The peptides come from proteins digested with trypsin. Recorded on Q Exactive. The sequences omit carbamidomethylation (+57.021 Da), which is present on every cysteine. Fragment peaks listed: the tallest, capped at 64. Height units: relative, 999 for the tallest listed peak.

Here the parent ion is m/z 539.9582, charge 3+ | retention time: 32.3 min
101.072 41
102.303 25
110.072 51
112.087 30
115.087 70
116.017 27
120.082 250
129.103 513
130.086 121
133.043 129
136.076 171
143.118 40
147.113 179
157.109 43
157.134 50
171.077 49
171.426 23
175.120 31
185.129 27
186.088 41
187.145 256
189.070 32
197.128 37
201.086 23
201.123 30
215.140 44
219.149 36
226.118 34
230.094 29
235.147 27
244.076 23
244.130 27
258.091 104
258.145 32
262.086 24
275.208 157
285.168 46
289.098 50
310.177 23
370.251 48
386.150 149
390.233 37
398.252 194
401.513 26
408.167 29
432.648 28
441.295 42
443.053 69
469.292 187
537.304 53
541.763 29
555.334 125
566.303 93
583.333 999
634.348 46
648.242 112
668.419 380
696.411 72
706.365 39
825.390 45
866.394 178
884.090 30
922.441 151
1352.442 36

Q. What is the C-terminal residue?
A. Lysine (K)

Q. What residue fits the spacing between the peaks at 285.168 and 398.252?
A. The residue matching the gap of 113.084 is leucine or isoleucine (L/I), residue mass 113.084.

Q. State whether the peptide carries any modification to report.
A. Negative.

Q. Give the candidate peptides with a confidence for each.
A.
1. RQLANLPCQFDKK	firm

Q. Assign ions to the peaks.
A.
- 583.33: b_5
- 129.10: y_1-H2O
- 668.42: a_6
- 120.08: imm(F)
- 398.25: b_3
- 469.29: b_4
- 147.11: y_1
- 275.21: y_2
- 922.44: y_7
- 386.15: internal-PCQ
- 133.04: imm(C(cam))
- 555.33: a_5
- 130.09: y_1-NH3
- 648.24: internal-PCQFD
- 258.09: internal-PC
- 566.30: b_5-NH3
- 696.41: b_6
- 537.30: y_4
- 289.10: internal-CQ
- 157.13: internal-LA-CO
- 370.25: a_3
- 285.17: b_2
- 825.39: y_6
- 441.30: a_4
- 186.09: internal-AN
- 101.07: imm(Q)
- 390.23: y_3
- 112.09: imm(R-NH3)
- 230.09: internal-PC-CO
- 235.15: b_4^2
- 244.13: internal-DK
- 185.13: internal-LA

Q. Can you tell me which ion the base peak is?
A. m/z: 583.333 | Ion: b_5 | Description: the first 5 residues (RQLAN), charge 1+

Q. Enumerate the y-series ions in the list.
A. y1, y2, y3, y4, y6 and y7.